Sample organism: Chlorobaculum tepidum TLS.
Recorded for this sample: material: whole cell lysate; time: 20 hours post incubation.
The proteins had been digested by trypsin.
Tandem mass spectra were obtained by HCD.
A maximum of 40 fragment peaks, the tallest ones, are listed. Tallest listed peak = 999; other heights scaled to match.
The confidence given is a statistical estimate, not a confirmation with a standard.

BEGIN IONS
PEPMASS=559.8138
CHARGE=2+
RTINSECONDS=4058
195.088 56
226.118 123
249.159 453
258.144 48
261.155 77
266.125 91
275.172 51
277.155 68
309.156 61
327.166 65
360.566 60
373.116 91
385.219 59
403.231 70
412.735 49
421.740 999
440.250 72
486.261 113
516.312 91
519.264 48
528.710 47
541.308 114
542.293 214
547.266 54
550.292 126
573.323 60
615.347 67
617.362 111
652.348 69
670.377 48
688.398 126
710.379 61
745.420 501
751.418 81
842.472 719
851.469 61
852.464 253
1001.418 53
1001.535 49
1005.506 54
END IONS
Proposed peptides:
1) LYPGATLQQK, probability 0.99
Monoisotopic mass: 1117.6132 Da; Precursor mass error: -0.1 ppm; Share of listed intensity explained: 64%; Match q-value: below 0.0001; Protein: Multidrug resistance protein, AcrA/AcrE family (CT1288, Q8KCW9); Protein positions: 232-241; Taxon: Chlorobaculum tepidum
Peaks accounted for:
226.118,internal PGA
249.159,a2
258.144,y2-17
275.172,y2
277.155,b2
327.166,internal PGAT
385.219,y3-18
403.231,y3
412.735,y8-18(2+)
421.740,y8(2+)
440.250,internal PGATL
516.312,y4
617.362,y5
688.398,y6
745.420,y7
842.472,y8